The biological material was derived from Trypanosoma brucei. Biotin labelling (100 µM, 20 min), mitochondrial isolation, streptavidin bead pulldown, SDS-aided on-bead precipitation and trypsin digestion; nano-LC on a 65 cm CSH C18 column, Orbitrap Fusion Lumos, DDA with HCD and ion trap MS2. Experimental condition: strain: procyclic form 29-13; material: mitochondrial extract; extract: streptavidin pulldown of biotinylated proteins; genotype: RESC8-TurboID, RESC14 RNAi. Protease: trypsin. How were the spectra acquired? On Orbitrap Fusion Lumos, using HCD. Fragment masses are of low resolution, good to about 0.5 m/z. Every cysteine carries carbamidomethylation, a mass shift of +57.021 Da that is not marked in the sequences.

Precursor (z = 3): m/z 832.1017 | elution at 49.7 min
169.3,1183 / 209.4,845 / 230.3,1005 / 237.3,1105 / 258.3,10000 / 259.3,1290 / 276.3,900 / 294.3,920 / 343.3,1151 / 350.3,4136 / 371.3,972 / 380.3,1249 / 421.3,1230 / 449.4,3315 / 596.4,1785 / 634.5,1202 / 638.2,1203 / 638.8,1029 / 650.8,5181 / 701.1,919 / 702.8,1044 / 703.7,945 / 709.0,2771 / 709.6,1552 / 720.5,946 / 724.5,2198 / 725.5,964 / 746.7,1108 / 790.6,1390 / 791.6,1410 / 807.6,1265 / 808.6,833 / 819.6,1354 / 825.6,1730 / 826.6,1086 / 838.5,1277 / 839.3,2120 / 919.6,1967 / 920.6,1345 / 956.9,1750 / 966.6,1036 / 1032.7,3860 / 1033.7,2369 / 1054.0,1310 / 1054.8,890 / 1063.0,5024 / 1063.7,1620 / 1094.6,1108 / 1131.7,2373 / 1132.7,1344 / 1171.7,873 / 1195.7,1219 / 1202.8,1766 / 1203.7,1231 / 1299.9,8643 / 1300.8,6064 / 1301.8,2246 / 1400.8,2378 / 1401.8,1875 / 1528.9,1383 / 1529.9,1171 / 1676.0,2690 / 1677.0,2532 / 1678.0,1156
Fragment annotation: nothing assigned
Sequence: unassigned
Measured neutral mass: 2493.283 Da